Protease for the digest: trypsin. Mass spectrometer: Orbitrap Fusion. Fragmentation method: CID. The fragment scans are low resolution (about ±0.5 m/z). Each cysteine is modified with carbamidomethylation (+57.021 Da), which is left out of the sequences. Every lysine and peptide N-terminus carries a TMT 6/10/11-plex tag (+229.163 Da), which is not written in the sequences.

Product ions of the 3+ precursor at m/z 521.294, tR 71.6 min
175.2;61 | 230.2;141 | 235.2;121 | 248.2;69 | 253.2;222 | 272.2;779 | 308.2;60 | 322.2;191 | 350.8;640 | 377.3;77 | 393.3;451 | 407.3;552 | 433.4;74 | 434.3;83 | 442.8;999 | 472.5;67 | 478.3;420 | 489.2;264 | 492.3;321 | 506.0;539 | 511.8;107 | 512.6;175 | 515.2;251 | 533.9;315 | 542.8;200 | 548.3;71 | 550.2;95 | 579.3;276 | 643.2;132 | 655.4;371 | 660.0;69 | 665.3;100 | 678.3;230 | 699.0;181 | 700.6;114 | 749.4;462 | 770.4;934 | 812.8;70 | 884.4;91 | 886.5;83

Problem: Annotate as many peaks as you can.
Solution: y2 +PH 253.2, y4 +PQ 478.3, y5 +T 579.3, y6 +V 678.3, y7 +A 749.4, b3 +IYH 643.2, b3++ 322.2, b4 +G 700.6, b4++ 350.8, b6 +IA 884.4, b6++ 442.8, b7++ +V 492.3, b8++ +T 542.8, b10++ +PQ 655.4, y2-H2O 235.2, b8-H2O++ 533.9, b5++ or y11+++ 407.3

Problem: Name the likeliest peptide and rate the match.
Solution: IYHGIAVTPQPH
Estimated confidence: confident
Competing matches: n/a

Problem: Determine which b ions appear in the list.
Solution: b3, b4, b6, b7, b8 and b10.

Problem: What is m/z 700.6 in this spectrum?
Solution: m/z 700.6 is b4: the first 4 residues (IYHG), charge 1+.

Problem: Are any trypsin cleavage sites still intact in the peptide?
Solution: No site was missed.